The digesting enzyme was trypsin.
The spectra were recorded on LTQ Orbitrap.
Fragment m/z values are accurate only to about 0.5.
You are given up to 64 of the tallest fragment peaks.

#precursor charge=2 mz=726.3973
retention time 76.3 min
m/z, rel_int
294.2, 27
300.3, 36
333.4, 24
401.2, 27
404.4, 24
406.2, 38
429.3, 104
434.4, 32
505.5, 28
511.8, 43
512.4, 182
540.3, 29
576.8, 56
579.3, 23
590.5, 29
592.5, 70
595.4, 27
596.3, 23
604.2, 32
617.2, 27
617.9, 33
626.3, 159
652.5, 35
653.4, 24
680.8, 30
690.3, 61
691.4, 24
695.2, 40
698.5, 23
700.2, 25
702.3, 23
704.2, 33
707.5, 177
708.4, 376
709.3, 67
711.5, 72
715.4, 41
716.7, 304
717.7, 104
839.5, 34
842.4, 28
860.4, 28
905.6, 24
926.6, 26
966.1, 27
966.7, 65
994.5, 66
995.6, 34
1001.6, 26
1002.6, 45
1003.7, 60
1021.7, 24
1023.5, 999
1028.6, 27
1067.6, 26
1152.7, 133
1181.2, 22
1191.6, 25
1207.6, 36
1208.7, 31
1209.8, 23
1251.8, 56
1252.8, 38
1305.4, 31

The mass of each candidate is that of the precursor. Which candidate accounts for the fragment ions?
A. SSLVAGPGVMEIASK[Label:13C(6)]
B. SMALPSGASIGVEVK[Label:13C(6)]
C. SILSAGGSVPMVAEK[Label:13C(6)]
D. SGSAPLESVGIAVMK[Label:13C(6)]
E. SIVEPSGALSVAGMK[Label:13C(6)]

Choice E (SIVEPSGALSVAGMK[Label:13C(6)]).

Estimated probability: 99%
Annotation:
711.5  y7
839.5  y9
926.6  y10
1023.5  y11
512.4  y11++
1152.7  y12
576.8  y12++
1251.8  y13
626.3  y13++
300.3  b3
429.3  b4
595.4  b6-H2O
652.5  b7-H2O
1252.8  y13 isotope